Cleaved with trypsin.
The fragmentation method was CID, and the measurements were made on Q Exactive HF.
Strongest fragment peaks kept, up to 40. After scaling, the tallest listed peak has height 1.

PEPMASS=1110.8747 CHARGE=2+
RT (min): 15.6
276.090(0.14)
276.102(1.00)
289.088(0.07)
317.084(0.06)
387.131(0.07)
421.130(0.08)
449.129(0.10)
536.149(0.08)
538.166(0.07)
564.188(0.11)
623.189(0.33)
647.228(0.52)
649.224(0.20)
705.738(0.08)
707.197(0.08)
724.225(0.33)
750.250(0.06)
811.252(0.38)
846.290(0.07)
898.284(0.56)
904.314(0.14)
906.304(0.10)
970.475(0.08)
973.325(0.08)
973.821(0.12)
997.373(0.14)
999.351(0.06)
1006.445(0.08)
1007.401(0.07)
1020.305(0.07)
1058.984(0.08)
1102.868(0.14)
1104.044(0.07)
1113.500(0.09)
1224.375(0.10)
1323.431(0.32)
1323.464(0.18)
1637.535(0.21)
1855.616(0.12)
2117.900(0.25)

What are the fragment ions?
276.102 is y2 +PC[Carbamidomethyl], 564.188 is y4 +C[Carbamidomethyl]Q, 724.225 is y5 +C[Carbamidomethyl], 811.252 is y6 +S, 898.284 is y7 +S, 647.228 is b5, 904.314 is b7 +PC[Carbamidomethyl], 1224.375 is b9 +C[Carbamidomethyl]C[Carbamidomethyl], 1323.431 is b10 +V, 387.131 is y3-NH3, 707.197 is y5-NH3, 449.129 is internal C[Carbamidomethyl]C[Carbamidomethyl]Q

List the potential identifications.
{"TPC[Carbamidomethyl]C[Carbamidomethyl]QPC[Carbamidomethyl]C[Carbamidomethyl]C[Carbamidomethyl]VSSC[Carbamidomethyl]C[Carbamidomethyl]QPC[Carbamidomethyl]": 0.99}

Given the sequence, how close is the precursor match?
Since the calculated m/z is 1110.8630, the error works out to +10.6 ppm.